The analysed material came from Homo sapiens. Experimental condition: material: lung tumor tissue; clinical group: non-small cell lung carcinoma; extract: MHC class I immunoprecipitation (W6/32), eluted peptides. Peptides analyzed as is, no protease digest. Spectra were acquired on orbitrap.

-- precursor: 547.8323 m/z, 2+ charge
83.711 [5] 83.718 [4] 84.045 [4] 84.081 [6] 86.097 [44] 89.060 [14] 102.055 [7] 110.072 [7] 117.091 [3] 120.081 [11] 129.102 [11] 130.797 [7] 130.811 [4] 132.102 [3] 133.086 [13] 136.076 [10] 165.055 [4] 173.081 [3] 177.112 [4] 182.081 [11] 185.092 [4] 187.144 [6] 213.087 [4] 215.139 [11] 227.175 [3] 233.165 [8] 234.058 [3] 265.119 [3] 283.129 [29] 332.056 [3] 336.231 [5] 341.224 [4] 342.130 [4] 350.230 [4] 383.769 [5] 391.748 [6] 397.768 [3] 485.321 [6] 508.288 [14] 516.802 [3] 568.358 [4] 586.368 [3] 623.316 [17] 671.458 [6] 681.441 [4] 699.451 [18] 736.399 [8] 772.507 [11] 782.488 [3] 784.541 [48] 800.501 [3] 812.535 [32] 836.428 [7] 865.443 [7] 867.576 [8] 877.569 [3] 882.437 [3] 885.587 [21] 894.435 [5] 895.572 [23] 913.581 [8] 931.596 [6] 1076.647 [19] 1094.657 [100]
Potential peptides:
#1 RSLKTILTY, probability 99%
Modified residues: none
Elemental formula: C50H87N13O14
Error: +0.5 ppm
Explained intensity: 58%
Bond coverage: 5 of 8
Residues whose order the peaks leave open: R1-K4
Marked peaks:
83.711 [5][n/a] 83.718 [4][n/a] 84.045 [4][n/a] 84.081 [6][imm. K-17] 86.097 [44][imm. L/I] 89.060 [14][n/a] 102.055 [7][n/a] 110.072 [7][n/a] 117.091 [3][n/a] 120.081 [11][n/a] 129.102 [11][n/a] 130.797 [7][n/a] 130.811 [4][n/a] 132.102 [3][n/a] 133.086 [13][n/a] 136.076 [10][imm. Y] 165.055 [4][n/a] 173.081 [3][n/a] 177.112 [4][n/a] 182.081 [11][y1] 185.092 [4][n/a] 187.144 [6][n/a] 213.087 [4][n/a] 215.139 [11][n/a] 227.175 [3][n/a] 233.165 [8][n/a] 234.058 [3][n/a] 265.119 [3][y2-18] 283.129 [29][y2] 332.056 [3][n/a] 336.231 [5][n/a] 341.224 [4][b6-18^2+] 342.130 [4][n/a] 350.230 [4][b6^2+] 383.769 [5][n/a] 391.748 [6][n/a] 397.768 [3][b7-18^2+] 485.321 [6][b4] 508.288 [14][n/a] 516.802 [3][n/a] 568.358 [4][b5-18] 586.368 [3][b5] 623.316 [17][n/a] 671.458 [6][a6] 681.441 [4][b6-18] 699.451 [18][b6] 736.399 [8][n/a] 772.507 [11][n/a] 782.488 [3][n/a] 784.541 [48][a7] 800.501 [3][n/a] 812.535 [32][b7] 836.428 [7][n/a] 865.443 [7][n/a] 867.576 [8][n/a] 877.569 [3][n/a] 882.437 [3][n/a] 885.587 [21][a8] 894.435 [5][n/a] 895.572 [23][b8-18] 913.581 [8][b8] 931.596 [6][n/a] 1076.647 [19][n/a] 1094.657 [100][parent]